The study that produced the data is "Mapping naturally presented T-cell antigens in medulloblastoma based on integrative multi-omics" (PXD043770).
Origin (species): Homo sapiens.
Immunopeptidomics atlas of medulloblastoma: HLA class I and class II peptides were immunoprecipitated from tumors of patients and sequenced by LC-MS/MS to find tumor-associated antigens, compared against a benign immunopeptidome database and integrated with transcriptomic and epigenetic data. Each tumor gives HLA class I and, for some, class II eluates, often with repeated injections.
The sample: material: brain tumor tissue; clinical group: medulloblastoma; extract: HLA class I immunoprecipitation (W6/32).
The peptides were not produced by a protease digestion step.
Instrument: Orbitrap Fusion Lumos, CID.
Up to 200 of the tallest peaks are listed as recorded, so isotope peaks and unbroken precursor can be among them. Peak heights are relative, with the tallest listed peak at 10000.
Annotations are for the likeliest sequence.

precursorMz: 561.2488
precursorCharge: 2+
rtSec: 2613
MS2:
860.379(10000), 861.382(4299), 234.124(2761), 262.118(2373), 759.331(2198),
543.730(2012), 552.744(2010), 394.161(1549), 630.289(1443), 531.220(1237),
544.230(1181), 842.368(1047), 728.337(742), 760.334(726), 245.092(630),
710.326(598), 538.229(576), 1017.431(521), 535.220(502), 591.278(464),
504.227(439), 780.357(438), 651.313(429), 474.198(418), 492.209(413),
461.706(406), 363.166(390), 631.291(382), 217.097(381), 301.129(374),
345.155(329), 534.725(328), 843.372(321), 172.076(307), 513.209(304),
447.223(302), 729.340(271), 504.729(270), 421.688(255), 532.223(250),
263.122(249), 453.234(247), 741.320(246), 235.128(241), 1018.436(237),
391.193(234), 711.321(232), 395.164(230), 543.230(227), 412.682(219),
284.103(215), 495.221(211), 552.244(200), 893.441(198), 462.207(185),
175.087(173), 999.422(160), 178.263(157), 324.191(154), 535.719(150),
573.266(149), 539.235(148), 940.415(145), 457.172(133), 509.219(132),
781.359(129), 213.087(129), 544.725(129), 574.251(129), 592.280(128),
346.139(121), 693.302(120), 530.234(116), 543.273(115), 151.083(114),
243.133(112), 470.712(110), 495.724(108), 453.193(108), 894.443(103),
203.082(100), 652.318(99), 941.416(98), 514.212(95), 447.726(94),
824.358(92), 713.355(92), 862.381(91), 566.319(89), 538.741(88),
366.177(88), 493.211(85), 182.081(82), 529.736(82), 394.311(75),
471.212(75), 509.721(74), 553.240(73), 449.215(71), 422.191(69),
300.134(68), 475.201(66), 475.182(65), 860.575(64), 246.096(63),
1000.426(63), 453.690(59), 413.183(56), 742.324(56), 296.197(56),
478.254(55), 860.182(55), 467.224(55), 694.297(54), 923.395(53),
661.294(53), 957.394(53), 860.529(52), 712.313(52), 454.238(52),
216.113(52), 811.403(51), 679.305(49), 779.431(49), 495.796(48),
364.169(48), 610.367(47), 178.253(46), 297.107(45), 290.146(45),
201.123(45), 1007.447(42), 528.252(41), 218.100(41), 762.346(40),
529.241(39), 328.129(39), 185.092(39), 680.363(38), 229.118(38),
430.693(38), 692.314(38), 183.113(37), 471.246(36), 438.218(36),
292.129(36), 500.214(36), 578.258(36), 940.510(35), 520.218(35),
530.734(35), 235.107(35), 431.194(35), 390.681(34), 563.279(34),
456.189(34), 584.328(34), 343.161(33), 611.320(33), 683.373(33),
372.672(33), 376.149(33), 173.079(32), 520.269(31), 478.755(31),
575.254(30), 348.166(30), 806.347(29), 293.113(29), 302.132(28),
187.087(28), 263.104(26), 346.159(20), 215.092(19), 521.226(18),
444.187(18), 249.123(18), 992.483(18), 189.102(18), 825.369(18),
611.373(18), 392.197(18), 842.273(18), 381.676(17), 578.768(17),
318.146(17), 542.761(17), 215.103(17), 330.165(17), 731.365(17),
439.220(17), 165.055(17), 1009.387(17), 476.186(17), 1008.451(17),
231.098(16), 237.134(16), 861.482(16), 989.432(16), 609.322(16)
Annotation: 182.081 y1, 185.092 internal-PD-CO, 213.087 internal-PD, 231.098 internal-TE, 234.124 a2, 235.128 a2 isotope, 237.134 internal-VH, 245.092 b2-NH3, 246.096 b2-NH3 isotope, 249.123 internal-FT, 262.118 b2, 263.122 b2 isotope, 297.107 y2, 330.165 internal-TEV, 345.155 b3-H2O, 346.139 b3-NH3, 346.159 b3-H2O isotope, 348.166 internal-EVH-H2O, 363.166 b3, 364.169 b3 isotope, 366.177 internal-EVH, 376.149 y3-H2O, 394.161 y3, 395.164 y3 isotope, 421.688 y7-H2O^2+, 422.191 y7-H2O^2+ isotope, 430.693 y7^2+, 431.194 y7^2+ isotope, 449.215 internal-VHPD, 461.706 b8-H2O^2+, 462.207 b8-H2O^2+ isotope, 467.224 internal-TEVH, 470.712 b8^2+, 471.212 b8^2+ isotope, 474.198 b4-H2O, 475.182 b4-NH3, 475.201 b4-H2O isotope, 476.186 b4-NH3 isotope, 492.209 b4, 493.211 b4 isotope, 495.221 y8-H2O^2+, 495.724 y8-H2O^2+ isotope, 504.227 y8^2+, 504.729 y8^2+ isotope, 513.209 y4-H2O, 514.212 y4-H2O isotope, 531.220 y4, 532.223 y4 isotope, 552.244 parent-H2O^2+, 563.279 a5, 573.266 b5-H2O, 574.251 b5-NH3, 575.254 b5-NH3 isotope, 591.278 b5, 592.280 b5 isotope, 630.289 y5, 631.291 y5 isotope, 710.326 b6-H2O, 728.337 b6, 729.340 b6 isotope, 741.320 y6-H2O, 742.324 y6-H2O isotope, 759.331 y6, 760.334 y6 isotope, 842.368 y7-H2O, 843.372 y7-H2O isotope, 860.379 y7, 861.382 y7 isotope, 862.381 y7 2nd isotope, 923.395 b8-NH3, 940.415 b8, 941.416 b8 isotope, 989.432 y8-H2O, 1007.447 y8, 1008.451 y8 isotope
Candidate: NFTEVHPDY
Probability correct: 0.99
Theoretical neutral mass: 1120.4825 Da
Bond coverage: 8 of 8
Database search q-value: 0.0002
Source protein: Catalase (CAT, P04040)
Residues: 481-489
Species: Homo sapiens
Order not shown by the fragments: none
Likely co-fragmented peptide: EVIEIM[Oxidation]TDR (2+), giving 229.118 b2, 290.146 y2, 391.193 y3, 471.246 b4, 538.229 y4, 584.328 b5, 651.313 y5, 731.365 b6, 780.357 y6, 893.441 y7